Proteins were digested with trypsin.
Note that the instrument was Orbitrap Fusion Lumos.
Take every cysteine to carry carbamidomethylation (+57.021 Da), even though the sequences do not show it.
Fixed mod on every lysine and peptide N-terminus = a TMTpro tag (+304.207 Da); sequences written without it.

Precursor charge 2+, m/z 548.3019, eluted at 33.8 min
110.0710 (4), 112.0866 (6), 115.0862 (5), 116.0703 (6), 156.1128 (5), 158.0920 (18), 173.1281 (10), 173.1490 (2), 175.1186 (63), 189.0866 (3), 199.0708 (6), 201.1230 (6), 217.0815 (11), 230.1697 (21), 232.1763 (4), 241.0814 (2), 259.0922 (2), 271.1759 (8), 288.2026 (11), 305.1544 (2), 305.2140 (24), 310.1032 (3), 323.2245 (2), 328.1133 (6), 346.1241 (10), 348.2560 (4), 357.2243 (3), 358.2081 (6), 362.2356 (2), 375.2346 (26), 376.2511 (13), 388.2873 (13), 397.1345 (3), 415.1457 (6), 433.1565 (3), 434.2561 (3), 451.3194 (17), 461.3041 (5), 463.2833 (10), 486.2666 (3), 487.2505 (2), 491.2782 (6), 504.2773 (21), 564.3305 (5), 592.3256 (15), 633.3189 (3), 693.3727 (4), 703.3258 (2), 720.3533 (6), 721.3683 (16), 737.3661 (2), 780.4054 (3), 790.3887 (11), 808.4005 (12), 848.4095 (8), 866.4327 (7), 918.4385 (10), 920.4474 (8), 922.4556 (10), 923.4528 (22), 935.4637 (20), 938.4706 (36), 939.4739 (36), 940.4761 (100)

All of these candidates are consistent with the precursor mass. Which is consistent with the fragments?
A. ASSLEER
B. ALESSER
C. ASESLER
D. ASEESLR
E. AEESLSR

Option D: ASEESLR.

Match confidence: near certain, 99%
Annotation: 112.09 immonium R-17, 158.09 y1-17, 175.12 y1, 271.18 y2-17, 288.20 y2, 305.21 tag ion, 328.11 int. SEE-18, 346.12 int. SEE, 348.26 a1, 357.22 y3-18, 358.21 y3-17, 375.23 y3, 376.25 b1, 433.16 int. SEES, 463.28 b2, 486.27 y4-18, 487.25 y4-17, 504.28 y4, 564.33 a3, 592.33 b3, 633.32 y5, 693.37 a4, 703.33 y6-17, 720.35 y6, 721.37 b4, 780.41 a5, 790.39 b5-18, 808.40 b5